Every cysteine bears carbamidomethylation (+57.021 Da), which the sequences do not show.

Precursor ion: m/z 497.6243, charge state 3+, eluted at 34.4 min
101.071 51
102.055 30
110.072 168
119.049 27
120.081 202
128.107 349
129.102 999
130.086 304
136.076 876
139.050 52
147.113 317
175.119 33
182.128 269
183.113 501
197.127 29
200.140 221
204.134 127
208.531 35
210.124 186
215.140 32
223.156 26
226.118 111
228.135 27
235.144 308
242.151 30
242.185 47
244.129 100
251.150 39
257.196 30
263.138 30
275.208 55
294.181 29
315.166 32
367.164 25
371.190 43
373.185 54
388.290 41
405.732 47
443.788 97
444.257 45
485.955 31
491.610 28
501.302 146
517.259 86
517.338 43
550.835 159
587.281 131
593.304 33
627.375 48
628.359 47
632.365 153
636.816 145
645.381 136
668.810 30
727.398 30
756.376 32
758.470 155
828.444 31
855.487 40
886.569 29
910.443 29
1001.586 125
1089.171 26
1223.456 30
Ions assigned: 147.113 is y1 +K | 275.208 is y2 +K | 388.290 is y3 +L | 517.338 is y4 +E | 645.381 is y5 +Q | 758.470 is y6 +L | 886.569 is y7 +K | 443.788 is y7^2 | 1001.586 is y8 +D | 501.302 is y8^2 | 550.835 is y9^2 +V | 632.365 is y10^2 +Y | 228.135 is b2 +QV | 129.102 is y1-18 | 130.086 is y1-17 | 257.196 is y2-18 | 627.375 is y5-18 | 628.359 is y5-17 | 210.124 is b2-18 | 373.185 is b3-18 | 587.281 is b5-18 | 101.071 is a1 | 200.140 is a2 | 235.144 is internal VY-28 | 242.151 is internal LQ | 242.185 is internal KL | 244.129 is internal DK | 263.138 is internal VY | 371.190 is internal LQE | 102.055 is E immonium | 136.076 is Y immonium
Proposed sequence: QVYVDKLQELKK
Est. probability: 0.99
Mods: none; Chemical formula: C68H115N17O20; Share of listed intensity explained: 65%; Bond coverage: 10 of 11; From protein: Heat shock 70 kDa protein 4L (HSPA4L, O95757); Residues: 672-683; Organism: Homo sapiens; Precursor neutral mass: 1489.851 Da

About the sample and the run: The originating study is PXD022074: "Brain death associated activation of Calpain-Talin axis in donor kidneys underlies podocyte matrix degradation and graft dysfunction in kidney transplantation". Sample from Homo sapiens. Experimental condition: run type: fraction series; material: kidney cortex biopsy, pooled; fraction: gel slice 08. enzyme=trypsin. Instrument | Q Exactive HF.